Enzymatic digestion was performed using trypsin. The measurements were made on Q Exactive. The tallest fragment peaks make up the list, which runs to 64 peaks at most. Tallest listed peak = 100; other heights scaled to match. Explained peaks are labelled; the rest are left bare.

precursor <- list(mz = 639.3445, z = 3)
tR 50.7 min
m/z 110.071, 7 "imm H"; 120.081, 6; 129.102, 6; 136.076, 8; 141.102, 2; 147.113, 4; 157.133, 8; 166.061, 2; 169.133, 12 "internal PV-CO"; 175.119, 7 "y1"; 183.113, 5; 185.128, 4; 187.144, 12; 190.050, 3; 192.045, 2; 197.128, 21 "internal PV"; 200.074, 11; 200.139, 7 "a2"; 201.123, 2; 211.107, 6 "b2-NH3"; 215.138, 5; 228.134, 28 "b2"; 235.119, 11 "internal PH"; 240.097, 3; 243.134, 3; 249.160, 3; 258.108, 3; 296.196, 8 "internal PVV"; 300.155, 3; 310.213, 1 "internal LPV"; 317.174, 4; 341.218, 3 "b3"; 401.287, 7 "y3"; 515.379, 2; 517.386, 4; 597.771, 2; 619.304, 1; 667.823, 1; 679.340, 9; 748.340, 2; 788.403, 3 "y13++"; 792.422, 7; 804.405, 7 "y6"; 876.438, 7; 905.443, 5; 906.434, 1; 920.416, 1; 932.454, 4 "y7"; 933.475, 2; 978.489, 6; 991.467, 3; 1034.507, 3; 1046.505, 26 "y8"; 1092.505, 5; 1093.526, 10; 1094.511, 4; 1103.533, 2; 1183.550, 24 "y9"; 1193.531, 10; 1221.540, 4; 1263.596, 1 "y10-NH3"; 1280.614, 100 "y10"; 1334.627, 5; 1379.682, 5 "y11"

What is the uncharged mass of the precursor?
That works out to 1915.012 Da: (m/z − 1.00728) × 3.

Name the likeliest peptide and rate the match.
INLPVVPHNQC[+57.0215]QDLLR - secure
Probably mixed in: TIEQILETDKEDESLR, charge 3, m/z 640.33; its peaks: b2 215.138, y5 619.304, y6 748.340, y7 876.438, y8 991.467